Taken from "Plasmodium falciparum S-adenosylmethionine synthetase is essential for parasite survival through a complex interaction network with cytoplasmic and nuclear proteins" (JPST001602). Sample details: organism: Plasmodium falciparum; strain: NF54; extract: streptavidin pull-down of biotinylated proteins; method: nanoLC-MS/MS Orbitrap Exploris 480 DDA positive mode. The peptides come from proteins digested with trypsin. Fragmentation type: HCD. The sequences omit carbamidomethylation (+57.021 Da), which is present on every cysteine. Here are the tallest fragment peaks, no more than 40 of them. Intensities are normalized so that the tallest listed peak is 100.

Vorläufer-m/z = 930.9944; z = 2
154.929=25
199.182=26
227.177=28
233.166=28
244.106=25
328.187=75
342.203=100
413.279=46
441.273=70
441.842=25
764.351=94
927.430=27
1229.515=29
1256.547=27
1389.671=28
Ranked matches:
- IIDVLPSPVYPTIDM(ox)TA (fairly high)
Calculated monoisotopic mass: 1859.9591 Da
Error: +8.2 ppm
Share of listed intensity explained: 72%
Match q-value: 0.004
Precursor neutral mass: 1859.974 Da
Fragment matches: y7 = 764.351, y8 = 927.430, b2 = 227.177, b3 = 342.203, b4 = 441.273, a2 = 199.182, a4 = 413.279, int. IDV = 328.187